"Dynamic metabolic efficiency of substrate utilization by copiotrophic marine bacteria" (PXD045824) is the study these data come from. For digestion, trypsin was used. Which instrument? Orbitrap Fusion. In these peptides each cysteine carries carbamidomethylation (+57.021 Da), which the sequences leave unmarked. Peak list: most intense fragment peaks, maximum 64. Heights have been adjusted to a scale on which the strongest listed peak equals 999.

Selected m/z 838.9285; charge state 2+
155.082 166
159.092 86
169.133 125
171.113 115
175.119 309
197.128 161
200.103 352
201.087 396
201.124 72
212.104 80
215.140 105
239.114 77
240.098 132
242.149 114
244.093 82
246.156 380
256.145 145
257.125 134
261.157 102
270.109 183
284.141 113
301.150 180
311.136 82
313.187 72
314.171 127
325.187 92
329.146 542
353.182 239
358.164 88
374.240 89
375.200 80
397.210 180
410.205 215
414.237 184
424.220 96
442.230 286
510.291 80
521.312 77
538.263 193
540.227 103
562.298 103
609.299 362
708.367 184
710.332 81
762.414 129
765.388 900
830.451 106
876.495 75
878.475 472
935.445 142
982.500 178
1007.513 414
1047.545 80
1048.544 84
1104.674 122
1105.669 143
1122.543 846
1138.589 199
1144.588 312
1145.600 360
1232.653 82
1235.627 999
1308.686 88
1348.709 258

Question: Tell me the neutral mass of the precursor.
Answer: A neutral mass of 1675.842 Da follows from (m/z − 1.00728) × 2.

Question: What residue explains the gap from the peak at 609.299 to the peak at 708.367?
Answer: The gap comes to 99.068. The residue that fits is valine (V), residue mass 99.068.

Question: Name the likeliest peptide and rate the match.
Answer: GAAEILDELGVAYEAR, 99%

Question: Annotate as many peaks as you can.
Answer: 171.11 (internal LG), 175.12 (y1), 200.10 (b3), 201.09 (internal AE), 246.16 (y2), 301.15 (a4), 311.14 (b4-H2O), 314.17 (internal AEI), 329.15 (b4), 358.16 (internal LDE), 375.20 (y3), 414.24 (a5), 424.22 (b5-H2O), 442.23 (b5), 538.26 (y4), 609.30 (y5), 708.37 (y6), 765.39 (y7), 878.48 (y8), 1007.51 (y9), 1122.54 (y10), 1235.63 (y11), 1348.71 (y12)

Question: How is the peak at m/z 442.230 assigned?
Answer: m/z 442.230 corresponds to b5, i.e. the first 5 residues (GAAEI), charge 1+.

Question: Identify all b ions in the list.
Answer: b3, b4 and b5.